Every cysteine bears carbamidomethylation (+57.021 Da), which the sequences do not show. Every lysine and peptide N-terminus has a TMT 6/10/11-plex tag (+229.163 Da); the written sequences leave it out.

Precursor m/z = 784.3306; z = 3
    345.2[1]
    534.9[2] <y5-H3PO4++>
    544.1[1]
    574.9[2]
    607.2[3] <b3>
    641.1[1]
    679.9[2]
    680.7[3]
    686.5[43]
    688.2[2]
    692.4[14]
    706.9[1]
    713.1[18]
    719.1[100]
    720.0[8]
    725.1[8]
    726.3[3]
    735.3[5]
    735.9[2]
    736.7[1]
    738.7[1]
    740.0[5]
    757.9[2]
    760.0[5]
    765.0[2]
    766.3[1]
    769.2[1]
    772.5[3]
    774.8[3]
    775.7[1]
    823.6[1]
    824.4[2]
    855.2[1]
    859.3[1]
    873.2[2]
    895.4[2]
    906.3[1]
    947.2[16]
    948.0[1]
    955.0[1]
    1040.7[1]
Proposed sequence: DFDS[+79.9663]S[+79.9663]EDEKHS[+79.9663]K
Match confidence: more likely than not
Could also be: none close
Neutral mass: 2349.970 Da

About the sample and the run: Organism of origin: Homo sapiens. Recorded for this sample: strain: HEK293T; material: cells; extract: phosphopeptide enrichment (Fe-NTA); fraction: 2. The protease here was trypsin. The peptide ions were fragmented by CID; the mass spectrometer was Orbitrap Fusion Lumos. The fragment scans are low resolution (about ±0.5 m/z).